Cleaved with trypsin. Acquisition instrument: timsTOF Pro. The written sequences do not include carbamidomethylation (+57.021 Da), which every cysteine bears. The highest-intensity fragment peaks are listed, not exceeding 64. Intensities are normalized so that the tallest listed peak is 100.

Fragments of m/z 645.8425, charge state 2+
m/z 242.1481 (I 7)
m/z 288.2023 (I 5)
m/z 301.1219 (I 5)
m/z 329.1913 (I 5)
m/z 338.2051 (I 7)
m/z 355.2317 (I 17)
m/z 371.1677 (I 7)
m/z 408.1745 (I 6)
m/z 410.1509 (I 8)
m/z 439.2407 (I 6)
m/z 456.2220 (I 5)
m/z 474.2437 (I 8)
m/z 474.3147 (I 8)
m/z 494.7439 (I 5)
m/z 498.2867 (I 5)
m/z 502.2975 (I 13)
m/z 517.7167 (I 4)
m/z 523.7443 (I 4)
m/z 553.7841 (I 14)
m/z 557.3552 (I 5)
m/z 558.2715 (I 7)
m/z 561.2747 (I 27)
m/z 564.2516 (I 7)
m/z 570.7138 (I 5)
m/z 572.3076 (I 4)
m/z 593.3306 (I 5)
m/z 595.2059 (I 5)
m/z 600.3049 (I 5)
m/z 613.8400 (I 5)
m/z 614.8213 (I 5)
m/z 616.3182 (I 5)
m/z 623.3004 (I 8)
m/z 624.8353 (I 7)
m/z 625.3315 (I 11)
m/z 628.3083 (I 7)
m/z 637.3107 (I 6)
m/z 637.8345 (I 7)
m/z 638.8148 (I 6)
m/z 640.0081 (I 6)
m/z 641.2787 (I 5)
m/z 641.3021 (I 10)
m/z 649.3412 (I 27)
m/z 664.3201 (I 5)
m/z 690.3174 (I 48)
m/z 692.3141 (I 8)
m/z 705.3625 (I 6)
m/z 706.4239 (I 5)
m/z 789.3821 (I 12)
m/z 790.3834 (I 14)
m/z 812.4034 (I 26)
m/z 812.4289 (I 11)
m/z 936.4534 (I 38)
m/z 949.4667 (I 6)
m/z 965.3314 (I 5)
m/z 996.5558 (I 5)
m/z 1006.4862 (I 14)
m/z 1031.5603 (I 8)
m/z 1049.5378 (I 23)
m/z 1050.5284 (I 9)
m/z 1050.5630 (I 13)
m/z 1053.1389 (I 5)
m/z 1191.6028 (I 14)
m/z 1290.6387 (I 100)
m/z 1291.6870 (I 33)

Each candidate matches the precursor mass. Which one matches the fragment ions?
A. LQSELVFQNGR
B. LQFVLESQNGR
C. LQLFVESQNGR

C, that is, LQLFVESQNGR.

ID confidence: high, 99%
Fragment annotation:
690.3174	y6
936.4534	y8
561.2747	y5
1049.5378	y9
355.2317	b3
502.2975	b4
789.3821	y7
474.2437	y4
242.1481	b2
338.2051	b3-NH3